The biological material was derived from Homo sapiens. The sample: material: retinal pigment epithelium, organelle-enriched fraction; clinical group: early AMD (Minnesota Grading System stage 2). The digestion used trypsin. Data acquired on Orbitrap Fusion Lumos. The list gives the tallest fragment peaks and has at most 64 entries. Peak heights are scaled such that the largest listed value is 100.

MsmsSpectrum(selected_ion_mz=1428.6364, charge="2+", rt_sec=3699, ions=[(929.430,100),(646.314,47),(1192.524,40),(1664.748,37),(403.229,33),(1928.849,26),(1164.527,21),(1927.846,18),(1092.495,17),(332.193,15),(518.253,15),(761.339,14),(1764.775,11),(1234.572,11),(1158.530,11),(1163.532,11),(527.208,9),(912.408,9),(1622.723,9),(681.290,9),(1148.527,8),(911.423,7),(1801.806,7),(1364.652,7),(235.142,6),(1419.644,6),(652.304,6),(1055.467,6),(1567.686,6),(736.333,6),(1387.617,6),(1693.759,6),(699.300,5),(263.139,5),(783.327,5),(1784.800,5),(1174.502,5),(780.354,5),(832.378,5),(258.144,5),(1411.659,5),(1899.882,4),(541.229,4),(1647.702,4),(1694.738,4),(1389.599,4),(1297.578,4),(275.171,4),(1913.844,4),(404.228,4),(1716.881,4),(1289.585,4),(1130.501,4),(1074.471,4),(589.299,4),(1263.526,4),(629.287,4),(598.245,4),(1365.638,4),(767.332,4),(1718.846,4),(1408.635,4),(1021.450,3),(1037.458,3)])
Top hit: VYYDGTVEQHPFGEAAYPADGADAGQK 99%
Modified residues: none
Error: -3.2 ppm
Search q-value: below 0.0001
Measured neutral mass: 2855.258 Da
Residues whose order the peaks leave open: V1-Y2, Y3-D4, V7-Q9, F12-E14, Q26-K27
Assigned peaks: 235.142 is a2, 258.144 is y2-NH3, 263.139 is b2, 275.171 is y2, 332.193 is y3, 403.229 is y4, 518.253 is y5, 527.208 is int PADGAD, 541.229 is b4, 589.299 is y6, 598.245 is b5, 629.287 is y7-NH3, 646.314 is y7, 681.290 is b6-H2O, 699.300 is b6, 761.339 is y8, 780.354 is b7-H2O, 832.378 is y9, 911.423 is y10-H2O, 912.408 is y10-NH3, 929.430 is y10, 1021.450 is y20-NH3++, 1037.458 is b9-H2O, 1055.467 is b9, 1074.471 is y11-H2O, 1092.495 is y11, 1158.530 is y23++, 1163.532 is y12, 1164.527 is a10, 1174.502 is b10-H2O, 1192.524 is b10, 1234.572 is y13, 1289.585 is b11, 1297.578 is y25++, 1419.644 is prec-H2O++, 1567.686 is y16, 1622.723 is b14, 1664.748 is y17, 1693.759 is b15, 1764.775 is b16, 1784.800 is y18-NH3, 1801.806 is y18, 1927.846 is b17, 1928.849 is b17 isotope